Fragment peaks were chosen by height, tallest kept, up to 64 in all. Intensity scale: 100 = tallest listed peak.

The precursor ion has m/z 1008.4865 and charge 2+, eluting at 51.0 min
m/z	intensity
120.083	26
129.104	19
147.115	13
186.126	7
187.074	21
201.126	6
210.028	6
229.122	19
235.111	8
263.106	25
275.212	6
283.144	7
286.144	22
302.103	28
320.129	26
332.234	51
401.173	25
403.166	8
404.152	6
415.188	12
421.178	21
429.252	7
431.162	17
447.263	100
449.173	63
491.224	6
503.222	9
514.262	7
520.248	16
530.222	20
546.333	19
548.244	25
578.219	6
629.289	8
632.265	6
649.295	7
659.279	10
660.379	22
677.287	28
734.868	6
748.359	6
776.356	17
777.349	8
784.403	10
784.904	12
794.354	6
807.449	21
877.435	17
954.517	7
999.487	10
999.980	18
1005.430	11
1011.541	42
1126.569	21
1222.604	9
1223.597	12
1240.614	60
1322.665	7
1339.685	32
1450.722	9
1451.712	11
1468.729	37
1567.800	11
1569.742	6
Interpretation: FDGEVEVNDGFFNVN[Deamidated]GKK
How sure: 0.99
Alternative assignments: none found
PTMs: deamidation on N15
Mass error: +15.5 ppm
Order not shown by the fragments: F1-D2
Assigned peaks: 120.083 [immonium F]; 129.104 [y1-H2O]; 147.115 [y1]; 186.126 [internal GK]; 187.074 [internal GE]; 201.126 [internal EV-CO]; 229.122 [internal EV]; 235.111 [a2]; 263.106 [b2]; 275.212 [y2]; 286.144 [internal GEV]; 302.103 [internal DGE]; 320.129 [b3]; 332.234 [y3]; 401.173 [internal DGEV]; 415.188 [internal GEVE]; 421.178 [a4]; 429.252 [y4-H2O]; 431.162 [b4-H2O]; 447.263 [y4]; 449.173 [b4]; 520.248 [a5]; 546.333 [y5]; 548.244 [b5]; 649.295 [a6]; 659.279 [b6-H2O]; 660.379 [y6]; 677.287 [b6]; 734.868 [y13²⁺]; 748.359 [a7]; 776.356 [b7]; 784.403 [y14²⁺]; 784.904 [y14²⁺ M+1]; 807.449 [y7]; 877.435 [y16²⁺]; 954.517 [y8]; 999.487 [parent-H2O²⁺]; 999.980 [parent-NH3²⁺]; 1005.430 [b9]; 1011.541 [y9]; 1126.569 [y10]; 1222.604 [y11-H2O]; 1223.597 [y11-NH3]; 1240.614 [y11]; 1322.665 [y12-NH3]; 1339.685 [y12]; 1450.722 [y13-H2O]; 1451.712 [y13-NH3]; 1468.729 [y13]; 1567.800 [y14]

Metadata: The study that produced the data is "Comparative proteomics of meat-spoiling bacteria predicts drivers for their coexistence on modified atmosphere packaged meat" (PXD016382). The sample: material: bacterial cells; medium: meat simulation medium; time: exponential growth phase. The digesting enzyme was trypsin. Fragmentation was carried out by HCD, with Q Exactive HF-X as the instrument.